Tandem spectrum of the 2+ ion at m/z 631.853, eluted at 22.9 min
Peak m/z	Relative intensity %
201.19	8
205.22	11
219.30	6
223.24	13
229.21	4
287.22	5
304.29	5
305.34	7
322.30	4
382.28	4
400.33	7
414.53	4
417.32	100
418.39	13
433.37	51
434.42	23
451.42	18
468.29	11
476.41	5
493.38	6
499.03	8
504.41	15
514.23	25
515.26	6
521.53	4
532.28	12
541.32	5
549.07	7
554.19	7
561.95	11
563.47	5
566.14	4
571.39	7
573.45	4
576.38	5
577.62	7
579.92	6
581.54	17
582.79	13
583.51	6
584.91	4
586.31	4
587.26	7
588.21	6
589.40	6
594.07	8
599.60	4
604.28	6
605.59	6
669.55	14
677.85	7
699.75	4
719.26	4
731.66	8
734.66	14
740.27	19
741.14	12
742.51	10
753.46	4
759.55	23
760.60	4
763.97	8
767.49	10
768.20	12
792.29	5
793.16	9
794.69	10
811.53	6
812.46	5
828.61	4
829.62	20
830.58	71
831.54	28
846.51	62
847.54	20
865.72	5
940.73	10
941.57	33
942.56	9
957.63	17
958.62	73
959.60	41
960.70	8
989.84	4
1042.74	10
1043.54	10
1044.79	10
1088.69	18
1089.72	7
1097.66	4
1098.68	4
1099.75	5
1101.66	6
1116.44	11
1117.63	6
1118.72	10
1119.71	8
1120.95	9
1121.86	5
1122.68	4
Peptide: [iTRAQ8plex]-QAQVDLER
ID confidence: 0.98
Molecular formula: C46[13C]7H91N16[15N]O18; Source protein: Huntingtin interacting protein 1 (Hip1, A0ABK0LGQ7); Residues: 512-519
Peak identities: y2-NH3 (287.22); y2 (304.29); y3-NH3 (400.33); y3 (417.32); y3 isotope (418.39); b1 (433.37); a2 (476.41); b2 (504.41); y4 (532.28); b4 (731.66); y6 (759.55); y6 isotope (760.60); b5-H2O (828.61); b5-NH3 (829.62); y7 (830.58); y7 isotope (831.54); b5 (846.51); b5 isotope (847.54); b6-H2O (941.57); b7 (1088.69); b7 isotope (1089.72)

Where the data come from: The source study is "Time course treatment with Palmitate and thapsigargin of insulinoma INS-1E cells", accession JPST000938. Organism: Rattus rattus. Recorded for this sample: material: INS-1E insulinoma cells; strain: INS-1E. The digest was prepared with trypsin. Note that the data were acquired on LTQ Orbitrap Velos with CID fragmentation. Fragments were measured at unit resolution, so match them within 0.5 m/z.